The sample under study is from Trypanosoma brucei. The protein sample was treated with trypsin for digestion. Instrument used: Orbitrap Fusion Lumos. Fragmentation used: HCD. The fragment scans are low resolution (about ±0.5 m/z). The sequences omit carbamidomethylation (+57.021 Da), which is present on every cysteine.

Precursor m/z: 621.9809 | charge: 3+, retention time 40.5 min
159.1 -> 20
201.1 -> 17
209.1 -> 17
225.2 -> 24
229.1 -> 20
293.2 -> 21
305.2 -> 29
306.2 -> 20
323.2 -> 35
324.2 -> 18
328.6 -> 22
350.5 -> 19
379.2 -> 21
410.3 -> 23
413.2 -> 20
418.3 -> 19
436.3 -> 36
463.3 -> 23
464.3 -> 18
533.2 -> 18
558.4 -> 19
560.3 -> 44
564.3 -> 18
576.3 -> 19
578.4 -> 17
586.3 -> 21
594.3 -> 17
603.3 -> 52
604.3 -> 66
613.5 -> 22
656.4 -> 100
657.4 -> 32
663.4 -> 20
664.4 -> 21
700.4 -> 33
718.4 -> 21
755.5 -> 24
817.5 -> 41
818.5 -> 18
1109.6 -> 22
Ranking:
- HPPDALSVYEVPNNSPK | 0.90
Molecular formula: C83H126N22O27
Precursor mass error: +2.5 ppm
Cleavages seen: 4 of 16
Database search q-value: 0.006
Protein match: SET domain-containing protein (Tb04.1D20.170, Q57Y34)
Protein positions: 73-89
Order not fixed by the main ion series: H1-S7, Y9-E10, P12-K17
Peaks accounted for:
159.1 -> 20 <none>
201.1 -> 17 <none>
209.1 -> 17 <none>
225.2 -> 24 <none>
229.1 -> 20 <none>
293.2 -> 21 <none>
305.2 -> 29 <none>
306.2 -> 20 <none>
323.2 -> 35 <none>
324.2 -> 18 <none>
328.6 -> 22 <y6++>
350.5 -> 19 <none>
379.2 -> 21 <none>
410.3 -> 23 <none>
413.2 -> 20 <none>
418.3 -> 19 <none>
436.3 -> 36 <none>
463.3 -> 23 <none>
464.3 -> 18 <none>
533.2 -> 18 <none>
558.4 -> 19 <none>
560.3 -> 44 <none>
564.3 -> 18 <none>
576.3 -> 19 <none>
578.4 -> 17 <none>
586.3 -> 21 <none>
594.3 -> 17 <none>
603.3 -> 52 <a6>
604.3 -> 66 <none>
613.5 -> 22 <none>
656.4 -> 100 <y6>
657.4 -> 32 <y6 isotope>
663.4 -> 20 <none>
664.4 -> 21 <none>
700.4 -> 33 <b7-H2O or y13-H2O++>
718.4 -> 21 <b7>
755.5 -> 24 <y7>
817.5 -> 41 <b8>
818.5 -> 18 <b8 isotope>
1109.6 -> 22 <b10>